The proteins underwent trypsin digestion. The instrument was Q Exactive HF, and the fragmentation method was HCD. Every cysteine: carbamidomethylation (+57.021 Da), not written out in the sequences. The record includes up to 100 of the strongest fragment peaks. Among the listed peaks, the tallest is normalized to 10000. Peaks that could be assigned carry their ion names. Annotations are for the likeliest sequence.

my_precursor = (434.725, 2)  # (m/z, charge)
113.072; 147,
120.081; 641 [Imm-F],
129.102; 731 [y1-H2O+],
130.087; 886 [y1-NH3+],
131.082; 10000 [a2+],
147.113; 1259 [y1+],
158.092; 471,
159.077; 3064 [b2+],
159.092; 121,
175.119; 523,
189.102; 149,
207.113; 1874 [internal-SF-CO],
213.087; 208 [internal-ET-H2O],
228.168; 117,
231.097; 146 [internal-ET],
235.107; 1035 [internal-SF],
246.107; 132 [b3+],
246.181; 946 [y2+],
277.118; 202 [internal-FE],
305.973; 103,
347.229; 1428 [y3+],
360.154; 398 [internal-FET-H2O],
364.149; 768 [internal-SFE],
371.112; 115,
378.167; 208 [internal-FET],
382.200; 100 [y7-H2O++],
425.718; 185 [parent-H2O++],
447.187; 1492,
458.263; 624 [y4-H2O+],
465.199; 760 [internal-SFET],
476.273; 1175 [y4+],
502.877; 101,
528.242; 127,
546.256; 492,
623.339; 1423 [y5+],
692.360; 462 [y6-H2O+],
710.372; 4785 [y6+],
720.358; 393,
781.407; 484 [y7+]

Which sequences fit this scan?
SASFETVK
ID confidence: 99%